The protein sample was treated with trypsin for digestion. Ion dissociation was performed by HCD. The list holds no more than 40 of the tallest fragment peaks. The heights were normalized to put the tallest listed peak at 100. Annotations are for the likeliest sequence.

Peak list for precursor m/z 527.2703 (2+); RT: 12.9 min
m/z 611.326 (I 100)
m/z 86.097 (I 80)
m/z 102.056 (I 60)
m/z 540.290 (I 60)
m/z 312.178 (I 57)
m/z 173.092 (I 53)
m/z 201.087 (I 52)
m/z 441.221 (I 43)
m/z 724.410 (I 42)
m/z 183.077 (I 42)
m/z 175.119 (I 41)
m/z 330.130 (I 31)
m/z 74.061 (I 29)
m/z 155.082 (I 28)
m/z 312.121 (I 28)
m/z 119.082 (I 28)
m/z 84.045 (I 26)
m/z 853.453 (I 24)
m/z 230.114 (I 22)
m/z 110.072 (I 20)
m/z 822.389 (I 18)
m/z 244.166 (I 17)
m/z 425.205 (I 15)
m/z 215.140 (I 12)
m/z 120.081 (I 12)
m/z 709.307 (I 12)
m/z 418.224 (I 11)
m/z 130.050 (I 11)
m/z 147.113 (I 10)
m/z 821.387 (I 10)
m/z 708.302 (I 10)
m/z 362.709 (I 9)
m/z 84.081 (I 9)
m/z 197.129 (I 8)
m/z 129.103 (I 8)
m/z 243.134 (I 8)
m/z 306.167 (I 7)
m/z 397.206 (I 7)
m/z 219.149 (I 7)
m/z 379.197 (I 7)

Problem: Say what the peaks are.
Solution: y_1 +R = 175.12, y_2 +H = 312.18, y_3 +E = 441.22, y_4 +V = 540.29, y_5 +A = 611.33, y_5^2 = 306.17, y_6 +L = 724.41, y_6^2 = 362.71, y_7 +E = 853.45, b_2 +EA = 201.09, b_3 +E = 330.13, y_7-H2O^2 = 418.22, b_2-H2O = 183.08, b_3-H2O = 312.12, b_4-H2O = 425.21, a_1 = 102.06, a_2 = 173.09, EL-CO internal = 215.14, EL internal = 243.13, immonium E-H2O = 84.05, immonium L/I = 86.10, immonium H = 110.07

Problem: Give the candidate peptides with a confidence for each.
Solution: EAELAVEHR (99%)

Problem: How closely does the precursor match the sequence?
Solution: A theoretical m/z of 527.2698 puts the error at +0.9 ppm.

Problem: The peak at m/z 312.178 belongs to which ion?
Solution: The ion at m/z 312.178 is y_2, corresponding to the last 2 residues (HR), charge 1+.

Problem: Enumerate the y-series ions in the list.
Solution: y1, y2, y3, y4, y5, y6 and y7.